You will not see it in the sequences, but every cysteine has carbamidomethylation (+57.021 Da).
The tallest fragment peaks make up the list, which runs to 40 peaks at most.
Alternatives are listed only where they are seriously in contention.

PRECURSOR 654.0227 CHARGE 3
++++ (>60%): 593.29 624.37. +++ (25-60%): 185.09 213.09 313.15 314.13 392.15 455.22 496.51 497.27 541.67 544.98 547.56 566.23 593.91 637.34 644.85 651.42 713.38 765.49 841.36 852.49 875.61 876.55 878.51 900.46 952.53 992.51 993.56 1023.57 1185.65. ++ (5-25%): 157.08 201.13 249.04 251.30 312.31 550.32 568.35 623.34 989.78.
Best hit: ALQAAIQQLAEAQPEATAK[+8.0142] 0.90
PTMs: a heavy SILAC label on K19
Molecular formula: C78[13C]6H142N22[15N]2O29
Matched intensity: 23%
Backbone bonds with an ion: 7 of 18
From protein: Stalled ribosome sensor GCN1 (GCN1, Q92616)
Position in protein: 69-87
Protein's organism: Homo sapiens
Measured neutral mass: 1959.046 Da
Residues the ladder does not order: A1-L2, Q7-L9, E11-Q13, P14-K19
Assigned peaks: a2 or b3^2 (157.08) | b2 (185.09) | b3 (313.15) | b5 (455.22) | b6-H2O (550.32) | b6 (568.35) | y6 (624.37) | y9 (952.53) | y10 (1023.57)

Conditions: The sample material stems from Homo sapiens. Sample conditions: strain: HEK293 Flp-In T-REx; material: whole cell lysate; medium: SILAC DMEM high glucose with 10% dialyzed FBS; time: 72 h after siRNA transfection; silac mix: TRABD siRNA versus non-targeting siRNA. Enzyme: trypsin. MS2 spectra: HCD, acquired on Orbitrap Ascend. Fragment masses are of low resolution, good to about 0.5 m/z.